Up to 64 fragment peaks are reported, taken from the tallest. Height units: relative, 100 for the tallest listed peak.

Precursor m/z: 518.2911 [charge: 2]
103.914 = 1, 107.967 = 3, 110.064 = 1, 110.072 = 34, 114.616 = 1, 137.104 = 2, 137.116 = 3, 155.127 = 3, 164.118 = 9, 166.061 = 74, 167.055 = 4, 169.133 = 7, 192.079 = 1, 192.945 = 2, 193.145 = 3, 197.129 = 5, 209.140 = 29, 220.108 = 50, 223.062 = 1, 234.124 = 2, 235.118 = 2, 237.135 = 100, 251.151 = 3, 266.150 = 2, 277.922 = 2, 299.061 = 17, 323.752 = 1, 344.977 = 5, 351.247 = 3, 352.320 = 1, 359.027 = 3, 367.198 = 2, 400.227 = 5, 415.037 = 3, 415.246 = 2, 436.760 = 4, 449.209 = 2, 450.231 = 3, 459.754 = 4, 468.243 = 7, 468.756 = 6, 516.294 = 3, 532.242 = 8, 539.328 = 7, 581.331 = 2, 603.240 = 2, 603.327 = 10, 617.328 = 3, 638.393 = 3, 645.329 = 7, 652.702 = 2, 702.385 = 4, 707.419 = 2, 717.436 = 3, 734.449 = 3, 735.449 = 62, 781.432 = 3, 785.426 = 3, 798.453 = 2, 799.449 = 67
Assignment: VHPVSTM[+15.9949]IK[+8.0142]
Probability correct: 0.99
Other candidates: nothing close
Mods: oxidation on M7 and a heavy SILAC label on K9 | Precursor error: +0.2 ppm | Share of listed intensity explained: 62% | Cleavages seen: 6 of 8 | Protein: L-lactate dehydrogenase A chain (LDHA, P00338) | Protein's organism: Homo sapiens | Order taken from the database: P3-V4, M7-I8
Explained peaks:
103.914 = 1 unassigned, 107.967 = 3 unassigned, 110.064 = 1 unassigned, 110.072 = 34 imm H, 114.616 = 1 unassigned, 137.104 = 2 unassigned, 137.116 = 3 y1-18, 155.127 = 3 y1, 164.118 = 9 unassigned, 166.061 = 74 unassigned, 167.055 = 4 unassigned, 169.133 = 7 PV-28 internal, 192.079 = 1 unassigned, 192.945 = 2 unassigned, 193.145 = 3 unassigned, 197.129 = 5 PV internal, 209.140 = 29 a2, 220.108 = 50 unassigned, 223.062 = 1 unassigned, 234.124 = 2 unassigned, 235.118 = 2 HP internal, 237.135 = 100 b2, 251.151 = 3 unassigned, 266.150 = 2 unassigned, 277.922 = 2 unassigned, 299.061 = 17 unassigned, 323.752 = 1 unassigned, 344.977 = 5 unassigned, 351.247 = 3 y3-64, 352.320 = 1 unassigned, 359.027 = 3 unassigned, 367.198 = 2 unassigned, 400.227 = 5 y7^2, 415.037 = 3 unassigned, 415.246 = 2 y3, 436.760 = 4 y8-64^2, 449.209 = 2 STM[+15.9949]I internal, 450.231 = 3 unassigned, 459.754 = 4 y8-18^2, 468.243 = 7 unassigned, 468.756 = 6 y8^2, 516.294 = 3 y4, 532.242 = 8 PVSTM[+15.9949] internal, 539.328 = 7 y5-64, 581.331 = 2 unassigned, 603.240 = 2 unassigned, 603.327 = 10 y5, 617.328 = 3 unassigned, 638.393 = 3 y6-64, 645.329 = 7 PVSTM[+15.9949]I internal, 652.702 = 2 unassigned, 702.385 = 4 unassigned, 707.419 = 2 unassigned, 717.436 = 3 unassigned, 734.449 = 3 unassigned, 735.449 = 62 y7-64, 781.432 = 3 y7-18, 785.426 = 3 unassigned, 798.453 = 2 unassigned, 799.449 = 67 y7

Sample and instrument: The specimen is from Homo sapiens. Cleavage enzyme: trypsin. Instrument: Q Exactive (fragmentation by HCD).